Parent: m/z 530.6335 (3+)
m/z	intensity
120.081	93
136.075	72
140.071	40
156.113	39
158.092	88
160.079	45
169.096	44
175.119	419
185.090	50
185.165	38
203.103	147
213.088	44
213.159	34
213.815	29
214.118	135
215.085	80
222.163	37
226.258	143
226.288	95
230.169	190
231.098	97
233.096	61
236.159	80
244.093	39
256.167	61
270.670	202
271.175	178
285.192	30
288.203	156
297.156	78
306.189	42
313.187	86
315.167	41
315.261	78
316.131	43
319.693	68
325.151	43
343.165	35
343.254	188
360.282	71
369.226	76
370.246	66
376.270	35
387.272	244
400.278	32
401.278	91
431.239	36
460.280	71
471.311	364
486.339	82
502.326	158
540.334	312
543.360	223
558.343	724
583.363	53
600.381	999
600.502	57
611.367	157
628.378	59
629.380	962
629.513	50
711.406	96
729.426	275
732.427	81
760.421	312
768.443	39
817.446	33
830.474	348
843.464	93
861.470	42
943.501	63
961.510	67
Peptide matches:
1) [+229.1629]-LQSAMTEGGVVLR	99%
Modifications: a TMT 6/10/11-plex tag on the N-terminus
Precursor mass error: -1.4 ppm
Share of listed intensity explained: 78%
Cleavages seen: 12 of 12
Organism: Homo sapiens
Residues the ladder does not order: none
Annotated peaks:
  175.119 y1
  288.203 y2
  387.272 y3
  486.339 y4
  543.360 y5
  600.381 y6
  729.426 y7
  830.474 y8
  961.510 y9
  343.254 b1
  471.311 b2
  558.343 b3
  629.380 b4
  760.421 b5
  861.470 b6
  158.092 y1-NH3
  271.175 y2-NH3
  370.246 y3-NH3
  711.406 y7-H2O
  943.501 y9-H2O
  540.334 b3-H2O
  611.367 b4-H2O
  843.464 b6-H2O
  315.261 a1
  732.427 a5
  185.165 internal VL-CO
  203.103 internal TE-CO
  213.088 internal TE-H2O
  213.159 internal VL
  214.118 internal GGV
  215.085 internal MT-H2O
  231.098 internal TE
  233.096 internal MT
  244.093 internal EGG
  256.167 internal GVV
  313.187 internal GGVV
  230.169 cleaved tag

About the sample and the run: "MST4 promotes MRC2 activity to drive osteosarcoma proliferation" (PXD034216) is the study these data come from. Organism: Homo sapiens. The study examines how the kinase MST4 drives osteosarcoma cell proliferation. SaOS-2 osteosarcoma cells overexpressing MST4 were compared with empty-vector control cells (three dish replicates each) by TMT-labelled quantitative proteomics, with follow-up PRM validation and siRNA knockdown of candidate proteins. Recorded for this sample: strain: SaOS-2; material: osteosarcoma cells; tmt mix: MST4 overexpression and empty vector control, three replicates each. Peptides were generated by digestion with trypsin. MS instrument: Orbitrap Fusion | fragmentation: HCD.